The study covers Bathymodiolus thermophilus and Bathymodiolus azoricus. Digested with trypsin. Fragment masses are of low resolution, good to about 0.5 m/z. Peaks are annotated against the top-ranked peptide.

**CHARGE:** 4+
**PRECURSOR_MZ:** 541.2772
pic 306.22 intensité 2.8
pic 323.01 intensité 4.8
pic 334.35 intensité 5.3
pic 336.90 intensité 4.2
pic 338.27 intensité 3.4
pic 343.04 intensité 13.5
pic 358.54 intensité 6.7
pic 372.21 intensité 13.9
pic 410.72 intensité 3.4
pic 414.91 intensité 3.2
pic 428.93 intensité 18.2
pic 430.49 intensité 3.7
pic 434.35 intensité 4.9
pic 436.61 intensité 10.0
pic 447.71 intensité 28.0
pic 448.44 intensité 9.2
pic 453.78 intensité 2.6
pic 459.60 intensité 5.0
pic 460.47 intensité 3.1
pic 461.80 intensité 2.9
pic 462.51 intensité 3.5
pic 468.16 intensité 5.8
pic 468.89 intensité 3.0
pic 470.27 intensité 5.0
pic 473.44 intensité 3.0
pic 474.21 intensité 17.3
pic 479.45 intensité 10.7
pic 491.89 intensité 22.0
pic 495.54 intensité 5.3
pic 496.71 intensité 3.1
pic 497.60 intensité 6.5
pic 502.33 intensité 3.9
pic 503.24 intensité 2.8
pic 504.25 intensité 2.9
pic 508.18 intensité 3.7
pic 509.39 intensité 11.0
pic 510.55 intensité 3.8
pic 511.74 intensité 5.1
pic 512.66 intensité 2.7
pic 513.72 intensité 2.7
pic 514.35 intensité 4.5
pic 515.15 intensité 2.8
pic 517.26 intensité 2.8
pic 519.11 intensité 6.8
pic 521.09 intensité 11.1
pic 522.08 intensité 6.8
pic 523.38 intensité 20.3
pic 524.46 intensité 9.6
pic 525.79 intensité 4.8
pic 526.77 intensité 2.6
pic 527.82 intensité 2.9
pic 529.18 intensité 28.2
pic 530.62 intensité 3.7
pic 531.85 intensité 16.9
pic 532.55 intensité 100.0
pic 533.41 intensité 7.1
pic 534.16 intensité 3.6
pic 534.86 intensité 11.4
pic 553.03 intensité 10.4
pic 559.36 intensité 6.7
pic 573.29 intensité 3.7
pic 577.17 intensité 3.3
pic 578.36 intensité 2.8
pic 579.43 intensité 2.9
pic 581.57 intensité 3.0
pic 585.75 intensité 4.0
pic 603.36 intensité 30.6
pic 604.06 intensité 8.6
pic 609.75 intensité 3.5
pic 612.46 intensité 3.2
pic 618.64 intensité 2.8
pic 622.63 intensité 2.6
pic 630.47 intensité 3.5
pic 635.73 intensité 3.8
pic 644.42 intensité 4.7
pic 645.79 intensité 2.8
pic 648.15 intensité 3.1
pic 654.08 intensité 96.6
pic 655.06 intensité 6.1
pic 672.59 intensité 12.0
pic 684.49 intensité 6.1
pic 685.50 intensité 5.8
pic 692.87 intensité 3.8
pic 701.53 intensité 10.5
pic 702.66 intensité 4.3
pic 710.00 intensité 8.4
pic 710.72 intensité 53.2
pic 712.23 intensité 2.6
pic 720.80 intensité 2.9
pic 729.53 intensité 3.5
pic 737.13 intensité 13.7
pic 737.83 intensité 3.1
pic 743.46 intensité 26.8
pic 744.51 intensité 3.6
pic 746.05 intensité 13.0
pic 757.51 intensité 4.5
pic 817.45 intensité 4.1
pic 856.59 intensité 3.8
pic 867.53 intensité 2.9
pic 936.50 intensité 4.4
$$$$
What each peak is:
509.39 y9^2
553.03 y10^2 +S
603.36 y11^2 +T
654.08 y12^2 +T
710.72 y13^2 +I
746.05 y14^2 +A
559.36 b5
743.46 b7 +IA
372.21 b7^2
428.93 b8^2 +I
479.45 b9^2 +T
701.53 y13-H2O^2
474.21 y13^3 or y8^2
744.51 b7+i
Proposed peptides:
1. VRGMDIAITTSAQNNEDAKK (probable)
PTMs: none | Calculated mass: 2161.0797 Da | Mass error: -0.0 ppm | Backbone bonds with an ion: 7 of 19 | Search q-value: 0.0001 | Measured neutral mass: 2161.080 Da | Residues whose order the peaks leave open: V1-D5, A12-K20